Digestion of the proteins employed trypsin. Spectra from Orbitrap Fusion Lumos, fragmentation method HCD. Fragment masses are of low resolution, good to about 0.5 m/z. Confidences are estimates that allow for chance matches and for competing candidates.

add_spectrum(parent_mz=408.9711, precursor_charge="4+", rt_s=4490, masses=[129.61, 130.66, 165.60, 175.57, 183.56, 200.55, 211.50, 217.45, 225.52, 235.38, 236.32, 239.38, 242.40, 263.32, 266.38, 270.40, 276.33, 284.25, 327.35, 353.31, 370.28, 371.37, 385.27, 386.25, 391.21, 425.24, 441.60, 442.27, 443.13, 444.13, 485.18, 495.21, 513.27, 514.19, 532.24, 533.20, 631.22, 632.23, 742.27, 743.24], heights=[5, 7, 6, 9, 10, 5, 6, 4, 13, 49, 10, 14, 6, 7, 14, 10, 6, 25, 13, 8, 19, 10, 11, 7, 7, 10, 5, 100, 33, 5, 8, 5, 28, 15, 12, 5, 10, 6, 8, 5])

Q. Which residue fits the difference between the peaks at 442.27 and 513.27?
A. Peak-to-peak difference 71.00; matches alanine (A), residue mass 71.04.

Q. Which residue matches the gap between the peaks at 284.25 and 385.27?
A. Between the peaks lies a gap of 101.02, matching threonine (T), for which the residue mass is 101.05.

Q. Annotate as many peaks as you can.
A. 284.25 y2, 385.27 y3, 532.24 y4, 631.22 y5, 270.40 b2, 327.35 b3, 442.27 b4, 513.27 b5, 425.24 b4-NH3, 495.21 b5-H2O, 443.13 b4+i, 533.20 y4+i

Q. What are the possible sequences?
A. RLGDAVDFQVFTHK (firm, 99%)

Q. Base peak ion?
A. The peak at m/z 442.27 is assigned to b4, which represents the first 4 residues (RLGD), charge 1+.

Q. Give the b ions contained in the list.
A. b2, b3, b4 and b5.

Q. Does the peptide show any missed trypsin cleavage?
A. 1 in total, after R1.

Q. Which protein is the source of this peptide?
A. Putative major head protein (ORF122, F1D1E5, Vibrio phage), residues 239 to 252.